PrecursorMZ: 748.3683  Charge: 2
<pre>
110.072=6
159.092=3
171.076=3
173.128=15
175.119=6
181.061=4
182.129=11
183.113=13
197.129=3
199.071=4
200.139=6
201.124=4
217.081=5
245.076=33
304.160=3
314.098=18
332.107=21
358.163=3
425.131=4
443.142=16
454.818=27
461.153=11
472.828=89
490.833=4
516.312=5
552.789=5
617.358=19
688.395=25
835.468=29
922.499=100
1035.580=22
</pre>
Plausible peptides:
  ESDEISFATLVER | 99%
Calculated monoisotopic mass: 1494.7202 Da; Error: +1.2 ppm; Bond coverage: 10 of 12; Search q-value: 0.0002; Observed mass: 1494.722 Da
Annotated peaks: y1 at 175.119; y2 at 304.160; y4 at 516.312; y5 at 617.358; y6 at 688.395; y7 at 835.468; y8 at 922.499; y9 at 1035.580; b2 at 217.081; b3 at 332.107; b4 at 461.153; b2-H2O at 199.071; b3-H2O at 314.098; b4-H2O at 443.142; int(IS-CO) at 173.128; int(IS-H2O) at 183.113; int(IS) at 201.124; int(DE) at 245.076; int(DEI) at 358.163

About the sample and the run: organism=Xenopus laevis. The study asks which phosphatase dephosphorylates Arpp19 at serine 109 to release Xenopus oocytes from prophase arrest in response to progesterone, and identifies PP2A-B55δ. Proteomic analysis by LC-MS/MS was used in support of this work. Peptides were produced with trypsin as the protease. The data come from Q Exactive Plus.